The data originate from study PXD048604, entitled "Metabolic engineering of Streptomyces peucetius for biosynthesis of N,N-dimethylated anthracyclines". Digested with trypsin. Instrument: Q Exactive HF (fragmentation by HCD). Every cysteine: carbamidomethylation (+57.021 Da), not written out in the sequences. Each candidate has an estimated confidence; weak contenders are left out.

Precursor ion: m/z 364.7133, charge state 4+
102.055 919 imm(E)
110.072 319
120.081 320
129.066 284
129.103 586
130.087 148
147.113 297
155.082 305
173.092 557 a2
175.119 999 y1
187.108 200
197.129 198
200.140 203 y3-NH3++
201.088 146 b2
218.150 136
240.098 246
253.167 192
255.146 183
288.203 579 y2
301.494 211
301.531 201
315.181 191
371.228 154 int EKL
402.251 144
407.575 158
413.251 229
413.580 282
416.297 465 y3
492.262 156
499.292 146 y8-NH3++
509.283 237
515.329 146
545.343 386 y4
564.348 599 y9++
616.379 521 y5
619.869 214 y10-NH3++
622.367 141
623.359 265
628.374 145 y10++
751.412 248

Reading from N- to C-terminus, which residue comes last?
Arginine, symbol R.

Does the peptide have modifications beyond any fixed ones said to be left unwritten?
No.

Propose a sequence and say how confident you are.
AEQLRLEAEKLR
Probability: 99%

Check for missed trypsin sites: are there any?
2 left uncut: after R5 and K10.

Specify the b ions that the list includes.
b2.

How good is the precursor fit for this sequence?
The calculated value is m/z 364.7124, and the resulting error is +2.4 ppm.

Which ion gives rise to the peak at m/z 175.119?
The peak at m/z 175.119 belongs to y1, i.e. the last residue (R), charge 1+.